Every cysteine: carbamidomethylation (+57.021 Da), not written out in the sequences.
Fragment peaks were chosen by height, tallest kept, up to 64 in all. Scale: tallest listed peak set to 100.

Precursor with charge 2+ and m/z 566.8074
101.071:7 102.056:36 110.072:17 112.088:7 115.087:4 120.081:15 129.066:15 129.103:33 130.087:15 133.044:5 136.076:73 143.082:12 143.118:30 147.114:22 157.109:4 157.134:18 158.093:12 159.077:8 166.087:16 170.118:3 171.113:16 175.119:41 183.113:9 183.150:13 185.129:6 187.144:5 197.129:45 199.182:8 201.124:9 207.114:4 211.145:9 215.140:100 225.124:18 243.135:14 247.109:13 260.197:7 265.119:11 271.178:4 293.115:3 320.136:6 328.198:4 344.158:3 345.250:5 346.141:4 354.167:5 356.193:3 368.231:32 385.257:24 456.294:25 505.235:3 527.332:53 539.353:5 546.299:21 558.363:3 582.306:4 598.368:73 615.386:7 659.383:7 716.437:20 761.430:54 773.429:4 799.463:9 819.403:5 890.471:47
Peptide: EIEYAAAPLR, 99%
Modifications: none
Calculated mass: 1131.5924 Da
Mass error: +6.9 ppm
Intensity explained: 61%
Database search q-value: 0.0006
Protein: DNA 3'-5' helicase (HMPREF9195_02220, A0AA87TE10)
Position in protein: 390-399
Fragment assignments: a1 = 102.056; imm. R-NH3 = 112.088; int. AA-CO = 115.087; imm. Y = 136.076; int. AA = 143.082; y1-H2O = 157.109; y1-NH3 = 158.093; y1 = 175.119; int. PL-CO = 183.150; int. PL = 211.145; a2 = 215.140; b2-H2O = 225.124; b2 = 243.135; int. EY-CO = 265.119; y2-NH3 = 271.178; int. EY = 293.115; b3-H2O = 354.167; y3-NH3 = 368.231; y3 = 385.257; y4 = 456.294; y5 = 527.332; y6 = 598.368; y7 = 761.430; y8 = 890.471

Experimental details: Sample details: material: cell pellet. The digest was prepared with trypsin. The mass spectrometer used for acquisition was Q Exactive.